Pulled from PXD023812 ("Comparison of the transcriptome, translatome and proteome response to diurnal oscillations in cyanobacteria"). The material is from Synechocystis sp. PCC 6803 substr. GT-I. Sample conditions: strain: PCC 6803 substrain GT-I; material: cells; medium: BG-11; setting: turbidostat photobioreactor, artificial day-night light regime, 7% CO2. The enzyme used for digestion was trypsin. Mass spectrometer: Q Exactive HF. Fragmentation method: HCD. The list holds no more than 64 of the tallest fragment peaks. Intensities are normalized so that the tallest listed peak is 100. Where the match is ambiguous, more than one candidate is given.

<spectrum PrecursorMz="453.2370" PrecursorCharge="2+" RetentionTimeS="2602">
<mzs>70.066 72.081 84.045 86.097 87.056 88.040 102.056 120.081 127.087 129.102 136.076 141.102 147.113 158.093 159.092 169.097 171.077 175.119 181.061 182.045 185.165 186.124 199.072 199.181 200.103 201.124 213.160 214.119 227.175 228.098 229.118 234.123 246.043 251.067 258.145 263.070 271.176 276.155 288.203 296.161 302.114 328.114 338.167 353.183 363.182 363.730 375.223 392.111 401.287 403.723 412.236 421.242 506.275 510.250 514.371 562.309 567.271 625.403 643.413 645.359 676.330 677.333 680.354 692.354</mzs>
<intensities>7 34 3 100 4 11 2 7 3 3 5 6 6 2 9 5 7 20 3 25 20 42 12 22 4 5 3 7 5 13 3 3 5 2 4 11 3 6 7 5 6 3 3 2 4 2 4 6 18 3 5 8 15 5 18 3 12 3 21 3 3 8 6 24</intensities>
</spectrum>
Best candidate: NVWSMIR
Chance of being right: 0.98
PTMs: none
Formula: C40H64N12O10S
Error: +0.6 ppm
Measured neutral mass: 904.459 Da
Fragment assignments:
86.097	imm L/I
186.124	a2
72.081	imm V
692.354	y5
175.119	y1
506.275	y4
159.092	imm W
214.119	b2
288.203	y2
87.056	a1
271.176	y2-NH3
338.167	y5-NH3 2+
158.093	y1-NH3